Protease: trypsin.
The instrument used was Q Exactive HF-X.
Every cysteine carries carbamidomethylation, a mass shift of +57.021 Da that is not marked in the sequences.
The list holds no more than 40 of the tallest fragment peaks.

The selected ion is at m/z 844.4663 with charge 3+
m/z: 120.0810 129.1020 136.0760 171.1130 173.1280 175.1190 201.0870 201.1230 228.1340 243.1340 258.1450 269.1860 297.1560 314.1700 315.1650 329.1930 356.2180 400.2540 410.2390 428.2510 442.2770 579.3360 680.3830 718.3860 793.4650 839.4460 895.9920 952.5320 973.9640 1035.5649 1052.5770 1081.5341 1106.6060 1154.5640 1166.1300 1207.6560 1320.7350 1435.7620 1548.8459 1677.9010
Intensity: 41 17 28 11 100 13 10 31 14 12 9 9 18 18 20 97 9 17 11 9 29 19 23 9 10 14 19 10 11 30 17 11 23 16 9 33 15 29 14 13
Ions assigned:
175.1190,y1
329.1930,y3
442.2770,y4
579.3360,y5
680.3830,y6
793.4650,y7
1035.5649,y9
1106.6060,y10
1207.6560,y11
1320.7350,y12
1435.7620,y13
718.3860,y13(2+)
1548.8459,y14
1677.9010,y15
839.4460,y15(2+)
895.9920,y16(2+)
952.5320,y17(2+)
1052.5770,y19(2+)
1166.1300,y22(2+)
201.1230,b2
258.1450,b3
315.1650,b4
428.2510,b5
297.1560,b4-H2O
410.2390,b5-H2O
173.1280,a2
400.2540,a5
171.1130,internal LG
201.0870,internal AE
228.1340,internal LGG
243.1340,internal EL
314.1700,internal LAE
356.2180,internal ELL
Peptide candidates:
1. SLGGLAELLELDLTANQLTHLPGR	confident
Modified residues: none
Chemical formula: C111H187N31O36
Error: +0.6 ppm
Matched intensity: 84%
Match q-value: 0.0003
Precursor neutral mass: 2530.377 Da